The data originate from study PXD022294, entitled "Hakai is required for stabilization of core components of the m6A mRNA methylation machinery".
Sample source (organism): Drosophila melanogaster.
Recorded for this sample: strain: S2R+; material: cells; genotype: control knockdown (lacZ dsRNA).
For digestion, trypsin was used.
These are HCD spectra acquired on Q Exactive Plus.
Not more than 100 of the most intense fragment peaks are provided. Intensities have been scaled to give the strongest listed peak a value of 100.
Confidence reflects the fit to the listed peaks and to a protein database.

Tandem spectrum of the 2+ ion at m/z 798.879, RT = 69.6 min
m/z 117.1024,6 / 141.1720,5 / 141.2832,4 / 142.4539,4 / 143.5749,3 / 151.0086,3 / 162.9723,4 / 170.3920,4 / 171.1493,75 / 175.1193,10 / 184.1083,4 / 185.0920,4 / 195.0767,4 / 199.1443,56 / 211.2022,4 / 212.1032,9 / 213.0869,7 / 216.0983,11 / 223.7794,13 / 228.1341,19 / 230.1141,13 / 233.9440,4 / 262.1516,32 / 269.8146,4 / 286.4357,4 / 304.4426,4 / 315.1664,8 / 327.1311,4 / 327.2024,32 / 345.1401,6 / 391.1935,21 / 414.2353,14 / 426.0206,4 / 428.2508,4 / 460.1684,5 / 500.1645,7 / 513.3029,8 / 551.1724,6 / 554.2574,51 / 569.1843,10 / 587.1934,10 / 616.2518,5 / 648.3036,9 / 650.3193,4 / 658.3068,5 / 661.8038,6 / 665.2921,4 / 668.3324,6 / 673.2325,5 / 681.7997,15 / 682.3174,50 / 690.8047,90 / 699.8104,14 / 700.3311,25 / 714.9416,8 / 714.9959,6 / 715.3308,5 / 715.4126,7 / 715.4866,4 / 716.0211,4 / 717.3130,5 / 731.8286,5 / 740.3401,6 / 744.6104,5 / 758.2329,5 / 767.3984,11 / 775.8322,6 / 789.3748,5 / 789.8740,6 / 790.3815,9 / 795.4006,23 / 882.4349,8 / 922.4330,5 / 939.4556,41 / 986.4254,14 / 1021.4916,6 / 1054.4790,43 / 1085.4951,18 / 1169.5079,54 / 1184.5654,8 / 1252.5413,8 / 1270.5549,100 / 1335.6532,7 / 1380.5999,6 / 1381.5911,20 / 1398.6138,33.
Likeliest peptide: VVQTDDGSIQYESR (confidence 99%)
Modifications: none; Calculated mass: 1595.7427 Da; Intensity explained: 70%; Bond coverage: 12 of 13; Protein's organism: Drosophila melanogaster; Observed mass: 1595.743 Da; Residues whose order the peaks leave open: none
Assigned peaks: 1270.5549 is y11+, 690.8047 is y12-H2O++, 171.1493 is a2+, 199.1443 is b2+, 1169.5079 is y10+, 554.2574 is y4+, 682.3174 is y5+, 1054.4790 is y9+, 939.4556 is y8+, 1398.6138 is y12+, 262.1516 is y2+, 327.2024 is b3+, 795.4006 is y6+, 391.1935 is y3+, 1381.5911 is y12-NH3+, 228.1341 is int VQ, 699.8104 is y12++, 230.1141 is int QT, 175.1193 is y1+, 790.3815 is precursor-H2O++ isotope, 212.1032 is int QT-H2O, 1252.5413 is y11-H2O+, 882.4349 is y7+, 345.1401 is int QTD, 1380.5999 is y12-H2O+, 789.8740 is precursor-H2O++, 740.3401 is y13-H2O++, 922.4330 is y8-NH3+, 460.1684 is int QTDD, 715.3308 is b7+, 658.3068 is b6+, 428.2508 is b4+, 327.1311 is int QTD-H2O, 665.2921 is y5-NH3+